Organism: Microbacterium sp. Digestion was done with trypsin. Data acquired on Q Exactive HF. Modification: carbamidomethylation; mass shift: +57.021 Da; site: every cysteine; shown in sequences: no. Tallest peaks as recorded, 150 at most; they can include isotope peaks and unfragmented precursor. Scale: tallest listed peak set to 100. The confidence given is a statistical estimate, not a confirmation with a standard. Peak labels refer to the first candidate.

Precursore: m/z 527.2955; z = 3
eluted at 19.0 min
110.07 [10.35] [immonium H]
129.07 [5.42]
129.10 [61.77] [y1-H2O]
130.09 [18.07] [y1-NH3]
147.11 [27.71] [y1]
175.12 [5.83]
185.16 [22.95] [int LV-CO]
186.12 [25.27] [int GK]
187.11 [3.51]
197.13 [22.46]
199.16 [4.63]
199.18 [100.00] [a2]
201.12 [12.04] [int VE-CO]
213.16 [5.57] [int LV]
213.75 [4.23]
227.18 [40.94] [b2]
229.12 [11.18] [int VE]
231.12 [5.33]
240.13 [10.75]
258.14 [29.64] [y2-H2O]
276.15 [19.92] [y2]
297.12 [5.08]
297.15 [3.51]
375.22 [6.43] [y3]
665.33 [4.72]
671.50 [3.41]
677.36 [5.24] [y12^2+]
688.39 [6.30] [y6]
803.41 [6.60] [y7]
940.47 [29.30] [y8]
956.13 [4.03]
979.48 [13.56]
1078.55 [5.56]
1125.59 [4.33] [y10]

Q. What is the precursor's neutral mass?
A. The value is 1578.865 Da, the product of (m/z − 1.00728) and 3.

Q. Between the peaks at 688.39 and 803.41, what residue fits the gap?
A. The interval measures 115.02 and matches aspartate (D), residue mass 115.03.

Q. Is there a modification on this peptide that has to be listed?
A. None.

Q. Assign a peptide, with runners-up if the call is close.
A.
1) ILVEGKHDAELVEK, probability 99%

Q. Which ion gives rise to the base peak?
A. For m/z 199.18, the assignment is a2: the first 2 residues (IL), charge 1+, minus CO.